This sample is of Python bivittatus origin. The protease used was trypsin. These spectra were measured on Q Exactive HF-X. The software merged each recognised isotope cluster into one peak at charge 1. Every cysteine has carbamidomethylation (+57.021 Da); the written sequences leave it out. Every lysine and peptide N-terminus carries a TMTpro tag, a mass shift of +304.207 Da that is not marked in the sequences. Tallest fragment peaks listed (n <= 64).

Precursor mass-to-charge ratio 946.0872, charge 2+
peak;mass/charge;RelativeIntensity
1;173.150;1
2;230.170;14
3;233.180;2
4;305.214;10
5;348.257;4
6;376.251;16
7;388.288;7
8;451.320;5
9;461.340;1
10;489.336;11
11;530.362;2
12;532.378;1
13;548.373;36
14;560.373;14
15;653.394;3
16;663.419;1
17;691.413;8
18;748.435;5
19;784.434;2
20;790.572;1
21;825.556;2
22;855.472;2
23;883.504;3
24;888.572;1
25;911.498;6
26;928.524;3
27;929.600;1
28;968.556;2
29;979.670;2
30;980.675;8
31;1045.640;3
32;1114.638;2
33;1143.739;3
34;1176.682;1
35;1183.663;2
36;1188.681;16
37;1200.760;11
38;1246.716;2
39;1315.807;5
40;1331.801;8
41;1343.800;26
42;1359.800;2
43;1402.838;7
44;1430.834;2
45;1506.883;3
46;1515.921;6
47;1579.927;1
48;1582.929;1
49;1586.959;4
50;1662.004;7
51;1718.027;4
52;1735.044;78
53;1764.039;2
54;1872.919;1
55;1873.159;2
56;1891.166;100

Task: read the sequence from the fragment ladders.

The precursor sits at m/z 946.0872 with charge 2+, so the neutral mass is 1890.160 Da.

y series (read from the C-terminus; start 19.018, water plus a proton):
y1 451.320: +432.302 = K(+304.21)
y2 548.373: +97.053 = P
y3 980.675: +432.302 = K(+304.21)
y4 1143.739: +163.064 = Y
y5 1200.760: +57.021 = G
y6 1331.801: +131.041 = M
y7 1402.838: +71.037 = A
y8 1515.921: +113.083 = L/I
Whole peptide (MH+) minus the last y ion: 375.25 = A with the terminal +304.21

b ladder from the N-terminus, baseline proton = 1.007:
b1 376.251: +375.244 = A with the terminal +304.21
b2 489.336: +113.085 = L/I
b3 560.373: +71.037 = A
b4 691.413: +131.040 = M
b5 748.435: +57.022 = G
b6 911.498: +163.063 = Y
b7 1343.800: +432.302 = K(+304.21)
Going from the last b ion to the whole peptide (MH+ minus water): 529.36 = possibly K(+304.21) + P (order not shown)

The sequence assigned to this spectrum is ALAMGYKPK, and its computed mass is 1890.158 Da. The steps do not tell L from I, so the letters chosen there are not shown by the ladders.

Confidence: confident
Fragment annotation:
parent: 1891.166
y2: 548.373
b7: 1343.800
b1: 376.251
b3: 560.373
y5: 1200.760
b2: 489.336
whole tag: 305.214
y6: 1331.801
b4: 691.413
y3: 980.675
y7: 1402.838
b6: 911.498
y8: 1515.921
y1: 451.320
a7: 1315.807
b5: 748.435
a1: 348.257
y4: 1143.739
internal-GYK: 653.394
a6: 883.504
y2-H2O: 530.362
internal-MGYK: 784.434
a2: 461.340
a4: 663.419
a3: 532.378